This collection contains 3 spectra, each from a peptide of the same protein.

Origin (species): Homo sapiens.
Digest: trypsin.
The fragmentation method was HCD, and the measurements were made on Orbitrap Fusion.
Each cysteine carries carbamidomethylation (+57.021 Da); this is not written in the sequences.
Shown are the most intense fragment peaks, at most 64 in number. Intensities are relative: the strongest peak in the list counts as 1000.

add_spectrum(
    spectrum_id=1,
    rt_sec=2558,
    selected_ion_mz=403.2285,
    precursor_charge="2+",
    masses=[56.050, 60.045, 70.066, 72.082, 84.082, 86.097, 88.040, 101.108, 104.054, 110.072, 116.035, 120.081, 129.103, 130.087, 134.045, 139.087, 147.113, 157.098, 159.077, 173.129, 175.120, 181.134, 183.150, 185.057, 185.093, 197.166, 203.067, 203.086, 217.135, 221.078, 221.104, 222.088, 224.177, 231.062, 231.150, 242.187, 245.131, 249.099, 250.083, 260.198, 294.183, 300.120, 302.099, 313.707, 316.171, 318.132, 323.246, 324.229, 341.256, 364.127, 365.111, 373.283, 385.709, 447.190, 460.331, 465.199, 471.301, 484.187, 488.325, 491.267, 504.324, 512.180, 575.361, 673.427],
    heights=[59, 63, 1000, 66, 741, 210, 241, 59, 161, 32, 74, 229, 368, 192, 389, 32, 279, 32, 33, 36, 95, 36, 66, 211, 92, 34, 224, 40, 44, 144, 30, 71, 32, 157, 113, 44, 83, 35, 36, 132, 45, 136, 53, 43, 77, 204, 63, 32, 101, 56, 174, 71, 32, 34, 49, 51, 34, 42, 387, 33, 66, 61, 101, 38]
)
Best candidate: KLVFPSD
Est. probability: 99%
Fragment ions:
m/z 60.045: immonium S
m/z 70.066: immonium P
m/z 72.082: immonium V
m/z 84.082: immonium K-NH3
m/z 86.097: immonium L/I
m/z 88.040: immonium D
m/z 101.108: a1
m/z 116.035: y1-H2O
m/z 120.081: immonium F
m/z 134.045: y1
m/z 157.098: PS-CO internal
m/z 185.093: PS internal
m/z 203.067: y2-H2O
m/z 217.135: FP-CO internal
m/z 221.078: y2
m/z 224.177: b2-H2O
m/z 242.187: b2
m/z 245.131: FP internal
m/z 300.120: y3-H2O
m/z 318.132: y3
m/z 323.246: b3-H2O
m/z 324.229: b3-NH3
m/z 341.256: b3
m/z 447.190: y4-H2O
m/z 460.331: a4
m/z 465.199: y4
m/z 471.301: b4-NH3
m/z 488.325: b4
Further peaks fit a co-eluting peptide: DDAMLLK, 2+, precursor 403.21. Ions: y1 147.113, b2 231.062, y2 260.198, b3 302.099, y3 373.283, y4 504.324, y5 575.361

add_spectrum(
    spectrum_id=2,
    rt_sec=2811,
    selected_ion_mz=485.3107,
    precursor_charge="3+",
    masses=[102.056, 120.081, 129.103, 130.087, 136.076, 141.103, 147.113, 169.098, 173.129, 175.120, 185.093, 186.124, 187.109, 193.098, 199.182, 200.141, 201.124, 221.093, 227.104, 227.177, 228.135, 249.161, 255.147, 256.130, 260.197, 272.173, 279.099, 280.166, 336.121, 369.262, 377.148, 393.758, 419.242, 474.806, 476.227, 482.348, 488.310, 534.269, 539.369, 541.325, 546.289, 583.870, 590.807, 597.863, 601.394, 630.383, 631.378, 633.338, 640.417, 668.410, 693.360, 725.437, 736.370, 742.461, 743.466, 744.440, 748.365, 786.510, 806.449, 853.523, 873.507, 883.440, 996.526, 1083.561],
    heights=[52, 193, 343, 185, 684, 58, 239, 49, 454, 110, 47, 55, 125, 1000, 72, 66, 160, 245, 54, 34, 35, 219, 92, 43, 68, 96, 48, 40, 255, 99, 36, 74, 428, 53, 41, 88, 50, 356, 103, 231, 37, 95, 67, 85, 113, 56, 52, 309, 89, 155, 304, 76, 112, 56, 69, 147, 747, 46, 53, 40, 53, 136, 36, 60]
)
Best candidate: RVILGEGKLDILK
Est. probability: 99%
Fragment ions:
m/z 102.056: immonium E
m/z 129.103: y1-H2O
m/z 130.087: y1-NH3
m/z 147.113: y1
m/z 260.197: y2
m/z 369.262: b3
m/z 393.758: y7^2
m/z 474.806: b9-H2O^2
m/z 482.348: b4
m/z 488.310: y4
m/z 539.369: b5
m/z 541.325: b10^2
m/z 597.863: b11^2
m/z 601.394: y5
m/z 640.417: a6
m/z 668.410: b6
m/z 725.437: b7
m/z 786.510: y7
m/z 853.523: b8
Further peaks fit a co-eluting peptide: GYDVDFPR, 2+, precursor 484.73. Ions: y1 175.120, b2 221.093, y2 272.173, b3 336.121, y3 419.242, y4 534.269, y5 633.338, y6 748.365

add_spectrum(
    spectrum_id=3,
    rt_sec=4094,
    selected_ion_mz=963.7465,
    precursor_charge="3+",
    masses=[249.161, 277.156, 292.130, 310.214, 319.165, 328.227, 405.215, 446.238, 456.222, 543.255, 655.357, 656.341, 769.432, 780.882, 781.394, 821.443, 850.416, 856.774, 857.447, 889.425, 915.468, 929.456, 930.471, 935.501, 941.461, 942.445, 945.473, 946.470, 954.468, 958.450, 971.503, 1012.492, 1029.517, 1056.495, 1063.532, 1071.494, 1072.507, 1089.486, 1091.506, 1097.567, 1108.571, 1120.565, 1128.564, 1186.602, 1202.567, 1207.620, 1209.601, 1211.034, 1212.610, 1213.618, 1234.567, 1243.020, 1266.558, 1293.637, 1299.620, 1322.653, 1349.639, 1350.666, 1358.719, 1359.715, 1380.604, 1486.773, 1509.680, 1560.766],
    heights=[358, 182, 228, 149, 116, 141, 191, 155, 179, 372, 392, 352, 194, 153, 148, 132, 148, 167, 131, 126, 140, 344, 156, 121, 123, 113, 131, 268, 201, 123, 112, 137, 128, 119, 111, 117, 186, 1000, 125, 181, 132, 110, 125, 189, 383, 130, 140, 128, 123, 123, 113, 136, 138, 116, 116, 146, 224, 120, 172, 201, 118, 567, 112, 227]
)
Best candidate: IYQLM(ox)DHSNM(ox)DCFICCILSHGDK
Est. probability: 99%
Fragment ions:
m/z 249.161: a2
m/z 277.156: b2
m/z 319.165: y3
m/z 405.215: b3
m/z 456.222: y4
m/z 543.255: y5
m/z 656.341: y6
m/z 769.432: y7
m/z 929.456: y8
m/z 1089.486: y9
m/z 1202.567: y10
m/z 1243.020: y20^2
m/z 1349.639: y11
m/z 1509.680: y12

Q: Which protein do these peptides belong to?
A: Caspase-8 (CASP8, Q14790).

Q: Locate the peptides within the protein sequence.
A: RVILGEGKLDILK (149-161), IYQLMDHSNMDCFICCILSHGDK (298-320), KLVFPSD (473-479).

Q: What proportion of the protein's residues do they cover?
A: Together they cover 43 out of 479 residues (9%).